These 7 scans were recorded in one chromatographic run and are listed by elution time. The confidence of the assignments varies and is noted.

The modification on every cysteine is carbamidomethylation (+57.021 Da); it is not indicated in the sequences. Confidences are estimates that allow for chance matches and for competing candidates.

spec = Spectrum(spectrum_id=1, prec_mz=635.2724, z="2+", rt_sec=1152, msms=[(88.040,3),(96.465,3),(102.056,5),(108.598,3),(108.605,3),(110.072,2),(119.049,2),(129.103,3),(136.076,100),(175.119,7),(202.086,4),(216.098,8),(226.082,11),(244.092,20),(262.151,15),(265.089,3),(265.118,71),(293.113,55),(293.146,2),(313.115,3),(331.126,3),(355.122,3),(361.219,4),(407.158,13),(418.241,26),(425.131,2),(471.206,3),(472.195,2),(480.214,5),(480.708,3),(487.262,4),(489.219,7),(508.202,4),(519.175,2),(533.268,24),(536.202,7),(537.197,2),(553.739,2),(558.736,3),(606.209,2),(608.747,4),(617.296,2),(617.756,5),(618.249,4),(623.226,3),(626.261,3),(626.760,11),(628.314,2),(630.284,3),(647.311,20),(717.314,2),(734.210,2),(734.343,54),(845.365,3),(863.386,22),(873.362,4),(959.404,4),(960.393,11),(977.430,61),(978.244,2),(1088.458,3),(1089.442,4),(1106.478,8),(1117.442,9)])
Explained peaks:
m/z 136.076: imm Y
m/z 265.118: a2
m/z 977.430: y9
m/z 293.113: b2
m/z 734.343: y7
m/z 418.241: y4
m/z 533.268: y5
m/z 863.386: y8
m/z 647.311: y6
m/z 244.092: int(EN)
m/z 262.151: y2
m/z 407.158: b3
m/z 626.760: prec-NH3^2
m/z 226.082: int(EN-H2O)
m/z 960.393: y9-NH3
m/z 216.098: int(EN-CO)
m/z 1106.478: y10
m/z 489.219: y9^2
m/z 175.119: y1
m/z 536.202: b4
m/z 102.056: imm E
m/z 480.214: y9-H2O^2
m/z 508.202: a4
m/z 1089.442: y10-NH3
m/z 361.219: y3
m/z 630.284: y6-NH3
m/z 331.126: int(NES)
m/z 1088.458: y10-H2O
m/z 480.708: y9-NH3^2
m/z 626.261: prec-H2O^2
m/z 623.226: b5
m/z 313.115: int(NES-H2O)
m/z 553.739: y10^2
m/z 717.314: y7-NH3
m/z 606.209: b5-NH3
m/z 519.175: b4-NH3
Top candidate: YENESNN(deam)GVSR (99%)

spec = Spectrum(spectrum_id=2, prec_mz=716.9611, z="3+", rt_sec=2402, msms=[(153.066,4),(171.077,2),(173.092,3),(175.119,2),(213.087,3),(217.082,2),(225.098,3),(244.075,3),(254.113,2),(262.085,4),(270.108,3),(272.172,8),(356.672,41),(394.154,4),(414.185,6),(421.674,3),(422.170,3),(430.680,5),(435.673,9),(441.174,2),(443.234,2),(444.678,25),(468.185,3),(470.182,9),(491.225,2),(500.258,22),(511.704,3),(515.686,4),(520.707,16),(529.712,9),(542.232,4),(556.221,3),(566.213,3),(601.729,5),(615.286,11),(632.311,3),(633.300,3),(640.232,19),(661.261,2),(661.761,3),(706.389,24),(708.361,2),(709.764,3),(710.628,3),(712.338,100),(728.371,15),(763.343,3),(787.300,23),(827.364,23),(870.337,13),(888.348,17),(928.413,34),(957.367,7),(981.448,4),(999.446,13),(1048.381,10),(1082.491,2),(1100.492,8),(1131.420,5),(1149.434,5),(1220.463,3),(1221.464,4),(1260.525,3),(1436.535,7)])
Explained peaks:
m/z 712.338: y7
m/z 356.672: y7^2
m/z 928.413: y9
m/z 444.678: b8^2
m/z 787.300: b7
m/z 827.364: y8
m/z 500.258: y5
m/z 640.232: b6
m/z 888.348: b8
m/z 870.337: b8-H2O
m/z 999.446: y10
m/z 615.286: y6
m/z 1048.381: b9
m/z 435.673: b8-H2O^2
m/z 272.172: y2
m/z 1100.492: y11
m/z 1436.535: b13
m/z 414.185: y8^2
m/z 601.729: b11-H2O^2
m/z 1131.420: b10-H2O
m/z 1149.434: b10
m/z 394.154: b7^2
m/z 542.232: y11-NH3^2
m/z 1221.464: b11 iso1
m/z 262.085: int(TC)
m/z 981.448: y10-H2O
m/z 515.686: b9-H2O^2
m/z 710.628: prec-H2O^3
m/z 1220.463: b11
m/z 173.092: int(TA)
m/z 213.087: int(DP)
m/z 225.098: b2
m/z 270.108: int(PN(deam)G)
m/z 566.213: b10-H2O^2
m/z 244.075: int(TC-H2O)
m/z 468.185: b4
m/z 661.761: b12^2 iso1
m/z 709.764: b13-H2O^2
m/z 1260.525: y12
m/z 441.174: int(PN(deam)GGN)
m/z 175.119: y1
m/z 491.225: y10-H2O^2
m/z 661.261: b12^2
m/z 1082.491: y11-H2O
m/z 443.234: y4
m/z 217.082: int(TD)
Top candidate: HSDQGDFTCTATDPN(deam)GGNPR as its M+1 isotope (90%)

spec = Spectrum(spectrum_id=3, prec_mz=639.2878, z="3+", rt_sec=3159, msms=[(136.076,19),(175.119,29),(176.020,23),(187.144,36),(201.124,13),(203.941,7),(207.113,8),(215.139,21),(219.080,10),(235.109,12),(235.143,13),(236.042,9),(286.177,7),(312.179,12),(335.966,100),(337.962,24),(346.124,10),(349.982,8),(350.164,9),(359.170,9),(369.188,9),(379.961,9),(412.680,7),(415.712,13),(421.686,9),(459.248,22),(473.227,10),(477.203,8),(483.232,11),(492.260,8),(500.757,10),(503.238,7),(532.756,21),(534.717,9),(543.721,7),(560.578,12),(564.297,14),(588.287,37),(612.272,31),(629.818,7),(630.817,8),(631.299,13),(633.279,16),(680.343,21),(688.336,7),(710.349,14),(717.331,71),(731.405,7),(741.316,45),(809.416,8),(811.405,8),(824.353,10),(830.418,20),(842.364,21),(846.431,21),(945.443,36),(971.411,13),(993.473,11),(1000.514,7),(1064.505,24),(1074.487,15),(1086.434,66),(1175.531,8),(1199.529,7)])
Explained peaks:
m/z 717.331: y5
m/z 1086.434: b9
m/z 741.316: b6
m/z 588.287: y4
m/z 945.443: y7
m/z 612.272: b5
m/z 175.119: y1
m/z 459.248: y3
m/z 842.364: b7
m/z 830.418: y6
m/z 633.279: prec-H2O^3
m/z 1074.487: y8
m/z 971.411: b8
m/z 415.712: y6^2
m/z 312.179: y2
m/z 483.232: b4
m/z 346.124: int(TED)
m/z 824.353: b7-H2O
m/z 473.227: y7^2
m/z 421.686: b7^2
m/z 359.170: y5^2
m/z 350.164: y5-H2O^2
m/z 369.188: b3
m/z 534.717: b9-H2O^2
m/z 1175.531: y9
m/z 477.203: b8-H2O^2
m/z 412.680: b7-H2O^2
m/z 1199.529: b10
m/z 543.721: b9^2
Top candidate: (+26)-RADNEETEDIEEFHR (65%)

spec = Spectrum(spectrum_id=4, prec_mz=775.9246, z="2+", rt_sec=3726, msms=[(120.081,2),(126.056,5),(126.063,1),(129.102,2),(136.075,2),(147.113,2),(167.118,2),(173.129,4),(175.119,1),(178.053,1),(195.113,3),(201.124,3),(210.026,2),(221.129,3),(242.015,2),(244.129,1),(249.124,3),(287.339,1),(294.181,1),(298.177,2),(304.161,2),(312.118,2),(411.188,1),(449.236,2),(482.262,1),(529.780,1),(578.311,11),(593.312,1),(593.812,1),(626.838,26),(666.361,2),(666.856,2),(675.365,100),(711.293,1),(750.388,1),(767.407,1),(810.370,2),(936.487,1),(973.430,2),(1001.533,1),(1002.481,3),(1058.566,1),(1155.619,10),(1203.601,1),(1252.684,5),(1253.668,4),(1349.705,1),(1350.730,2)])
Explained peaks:
m/z 675.365: y13^2
m/z 626.838: y12^2
m/z 578.311: y11^2
m/z 1155.619: y11
m/z 173.129: a2
m/z 195.113: int(PP)
m/z 201.124: b2
m/z 298.177: b3
m/z 147.113: y1
m/z 167.118: int(PP-CO)
m/z 666.856: y13-NH3^2
m/z 120.081: imm F
m/z 666.361: y13-H2O^2
m/z 129.102: y1-H2O
m/z 1001.533: y9
m/z 294.181: y2
m/z 482.262: y4
m/z 529.780: y10^2
m/z 1058.566: y10
Top candidate: SIPPPGPAHLTTSFK as its M+1 isotope (99%)

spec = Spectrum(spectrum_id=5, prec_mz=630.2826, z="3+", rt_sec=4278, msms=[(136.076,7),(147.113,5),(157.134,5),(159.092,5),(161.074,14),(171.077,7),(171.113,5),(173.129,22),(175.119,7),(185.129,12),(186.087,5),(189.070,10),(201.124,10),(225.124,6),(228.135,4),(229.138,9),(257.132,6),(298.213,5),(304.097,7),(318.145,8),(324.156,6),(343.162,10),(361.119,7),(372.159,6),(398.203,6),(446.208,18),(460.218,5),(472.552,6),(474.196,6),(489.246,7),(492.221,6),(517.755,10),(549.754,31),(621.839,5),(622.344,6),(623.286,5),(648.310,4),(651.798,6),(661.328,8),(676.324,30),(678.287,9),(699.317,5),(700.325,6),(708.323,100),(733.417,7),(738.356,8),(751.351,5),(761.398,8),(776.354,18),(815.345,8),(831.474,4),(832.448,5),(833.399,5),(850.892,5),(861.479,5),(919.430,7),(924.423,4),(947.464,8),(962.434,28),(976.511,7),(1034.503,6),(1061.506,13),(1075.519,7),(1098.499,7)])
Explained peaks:
m/z 708.323: y13^2
m/z 549.754: y10^2
m/z 676.324: y13-CH4SO^2
m/z 446.208: a5
m/z 161.074: a2
m/z 189.070: b2
m/z 517.755: y10-CH4SO^2
m/z 678.287: y6
m/z 318.145: int(P(ox)GF)
m/z 815.345: y7
m/z 304.097: b3
m/z 1098.499: y10
m/z 361.119: b4
m/z 175.119: y1
m/z 651.798: y12^2
m/z 1034.503: y10-CH4SO
m/z 474.196: b5
m/z 492.221: y4
m/z 623.286: y11^2
m/z 699.317: b14^2
m/z 751.351: y7-CH4SO
m/z 850.892: y16^2
Top candidate: GMDGLP(ox)GFP(ox)GLHGEP(ox)GM(ox)R (75%)

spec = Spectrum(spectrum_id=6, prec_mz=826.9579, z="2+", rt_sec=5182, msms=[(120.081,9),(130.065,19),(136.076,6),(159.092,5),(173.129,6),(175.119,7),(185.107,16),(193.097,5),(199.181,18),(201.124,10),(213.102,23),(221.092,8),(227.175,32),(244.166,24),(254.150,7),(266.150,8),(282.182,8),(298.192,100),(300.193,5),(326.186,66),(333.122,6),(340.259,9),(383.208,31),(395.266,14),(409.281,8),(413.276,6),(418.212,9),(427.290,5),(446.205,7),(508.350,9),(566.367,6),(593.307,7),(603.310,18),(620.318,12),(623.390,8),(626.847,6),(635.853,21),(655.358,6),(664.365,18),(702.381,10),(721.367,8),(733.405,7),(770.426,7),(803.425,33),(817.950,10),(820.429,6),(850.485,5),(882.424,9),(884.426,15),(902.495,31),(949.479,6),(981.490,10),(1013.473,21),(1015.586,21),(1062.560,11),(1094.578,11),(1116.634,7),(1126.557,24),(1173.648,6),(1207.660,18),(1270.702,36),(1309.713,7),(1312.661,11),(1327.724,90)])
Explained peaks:
m/z 227.175: b2
m/z 1126.557: y9
m/z 1013.473: y8
m/z 199.181: a2
m/z 884.426: y7
m/z 1062.560: y9-CH4SO
m/z 1312.661: y11
m/z 817.950: prec-NH3^2
m/z 508.350: b5-H2O
m/z 340.259: b3
m/z 721.367: y6
m/z 409.281: b4-H2O
m/z 593.307: y5
m/z 175.119: y1
m/z 949.479: y8-CH4SO
m/z 820.429: y7-CH4SO
m/z 136.076: imm Y
m/z 427.290: b4
Top candidate: LLLSVLEYQTAVM(ox)R as its M+1 isotope (98%)

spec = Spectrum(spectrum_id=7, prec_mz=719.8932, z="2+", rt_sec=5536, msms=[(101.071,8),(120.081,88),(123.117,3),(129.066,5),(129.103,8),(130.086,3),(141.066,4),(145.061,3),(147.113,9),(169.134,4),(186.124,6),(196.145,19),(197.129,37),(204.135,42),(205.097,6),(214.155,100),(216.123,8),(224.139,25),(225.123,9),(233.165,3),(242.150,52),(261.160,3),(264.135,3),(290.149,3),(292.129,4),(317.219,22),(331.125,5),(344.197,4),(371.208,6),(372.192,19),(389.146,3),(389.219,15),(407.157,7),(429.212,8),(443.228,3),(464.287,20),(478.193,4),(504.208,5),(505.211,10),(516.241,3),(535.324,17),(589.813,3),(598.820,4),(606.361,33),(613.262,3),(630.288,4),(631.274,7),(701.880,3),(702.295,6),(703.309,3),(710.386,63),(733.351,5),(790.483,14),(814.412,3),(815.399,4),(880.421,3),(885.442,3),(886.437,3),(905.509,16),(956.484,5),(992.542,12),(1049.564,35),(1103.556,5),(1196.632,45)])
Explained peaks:
m/z 214.155: a2
m/z 120.081: imm F
m/z 710.386: prec-H2O^2
m/z 242.150: b2
m/z 1196.632: y12
m/z 204.135: y2
m/z 1049.564: y11
m/z 606.361: y6
m/z 224.139: b2-H2O
m/z 317.219: y3
m/z 464.287: y4
m/z 372.192: b3-NH3
m/z 535.324: y5
m/z 905.509: y9
m/z 389.219: b3
m/z 790.483: y8
m/z 992.542: y10
m/z 225.123: b2-NH3
m/z 147.113: y1
m/z 129.103: y1-H2O
m/z 429.212: b4-NH3
m/z 101.071: a1
m/z 407.157: int(FGSD)
m/z 631.274: b6-NH3
m/z 205.097: int(FG)
m/z 371.208: b3-H2O
m/z 186.124: y2-H2O
m/z 956.484: b10-H2O
m/z 1103.556: b11-H2O
m/z 331.125: int(GSDA)
m/z 598.820: y12^2
m/z 815.399: b8-NH3
m/z 630.288: b6-H2O
m/z 292.129: int(FGS)
m/z 130.086: y1-NH3
m/z 589.813: y12-H2O^2
m/z 886.437: b9-NH3
m/z 233.165: int(LF-CO)
m/z 814.412: b8-H2O
m/z 516.241: b5-NH3
m/z 885.442: b9-H2O
m/z 261.160: int(LF)
m/z 290.149: int(AAF)
m/z 145.061: int(GS)
Top candidate: QLFGSDAIAAFLGK as its M+1 isotope (99%)

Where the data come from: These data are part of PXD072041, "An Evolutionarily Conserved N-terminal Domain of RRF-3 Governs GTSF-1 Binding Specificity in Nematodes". Organisms in this study: Caenorhabditis briggsae and Pristionchus pacificus. Recorded for this sample: material: whole animals (gravid adults); genotype: wild type; treatment: IgG control (rabbit IgG); time: adult; extract: immunoprecipitation. Peptides were generated by digestion with trypsin. Fragment spectra were generated by HCD and measured on Q Exactive Plus.